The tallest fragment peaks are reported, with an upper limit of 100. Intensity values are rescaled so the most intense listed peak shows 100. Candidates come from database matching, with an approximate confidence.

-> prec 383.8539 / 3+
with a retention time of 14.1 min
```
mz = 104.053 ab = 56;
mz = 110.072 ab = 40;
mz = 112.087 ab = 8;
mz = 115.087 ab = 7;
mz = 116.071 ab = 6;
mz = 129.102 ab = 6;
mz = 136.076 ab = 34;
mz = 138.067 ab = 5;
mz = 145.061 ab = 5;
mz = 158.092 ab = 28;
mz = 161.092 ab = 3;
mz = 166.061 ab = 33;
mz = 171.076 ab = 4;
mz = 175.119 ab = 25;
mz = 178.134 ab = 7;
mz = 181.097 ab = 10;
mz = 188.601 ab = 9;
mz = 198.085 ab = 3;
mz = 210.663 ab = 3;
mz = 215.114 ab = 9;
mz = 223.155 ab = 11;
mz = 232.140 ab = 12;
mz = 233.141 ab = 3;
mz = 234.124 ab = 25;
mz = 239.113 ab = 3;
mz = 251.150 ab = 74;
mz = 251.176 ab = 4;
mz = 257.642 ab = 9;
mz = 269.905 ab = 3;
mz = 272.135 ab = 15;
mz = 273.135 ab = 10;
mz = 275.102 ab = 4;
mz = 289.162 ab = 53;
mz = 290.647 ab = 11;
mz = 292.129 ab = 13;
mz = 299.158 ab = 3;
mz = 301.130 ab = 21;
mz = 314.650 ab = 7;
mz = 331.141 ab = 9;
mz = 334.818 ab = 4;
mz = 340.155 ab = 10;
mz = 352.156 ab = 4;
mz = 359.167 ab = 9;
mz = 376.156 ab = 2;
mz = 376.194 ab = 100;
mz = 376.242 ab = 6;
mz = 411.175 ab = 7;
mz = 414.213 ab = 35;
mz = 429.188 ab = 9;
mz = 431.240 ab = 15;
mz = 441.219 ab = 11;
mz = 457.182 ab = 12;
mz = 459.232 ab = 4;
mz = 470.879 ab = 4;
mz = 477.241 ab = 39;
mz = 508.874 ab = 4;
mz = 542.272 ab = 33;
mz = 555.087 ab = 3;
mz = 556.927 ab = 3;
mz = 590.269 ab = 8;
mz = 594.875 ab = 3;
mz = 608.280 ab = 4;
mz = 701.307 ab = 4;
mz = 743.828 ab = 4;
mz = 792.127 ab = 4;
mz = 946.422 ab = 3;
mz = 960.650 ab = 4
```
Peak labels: imm. M at 104.053; imm. H at 110.072; imm. R-NH3 at 112.087; imm. Y at 136.076; SG internal at 145.061; y1-NH3 at 158.092; y1 at 175.119; y4^2 at 188.601; y2-NH3 at 215.114; a2 at 223.155; y2 at 232.140; b2-H2O at 233.141; b2 at 251.150; y3-NH3 at 272.135; HY-CO internal at 273.135; y3 at 289.162; YQ internal at 292.129; HY internal at 301.130; y4-NH3 at 359.167; y4 at 376.194; b3 at 414.213; HYQ internal at 429.188; y5-H2O at 459.232; y5 at 477.241; b4 at 542.272; y6-H2O at 590.269; y6 at 608.280
Possible sequences:
#1 IHYQMTSGGR (99%)
Modifications: none
Elemental formula: C48H76N16O15S
Theoretical neutral mass: 1148.5397 Da
Error: +0.2 ppm
Share of listed intensity explained: 71%
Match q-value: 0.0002
Stretches of unproven order: I1-H2

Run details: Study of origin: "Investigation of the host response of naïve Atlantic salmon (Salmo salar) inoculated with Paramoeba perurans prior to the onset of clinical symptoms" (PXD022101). Derived from Salmo salar. Conditions of this sample: material: blood serum. Proteins were digested with trypsin. MS/MS on Q Exactive, fragmentation by HCD.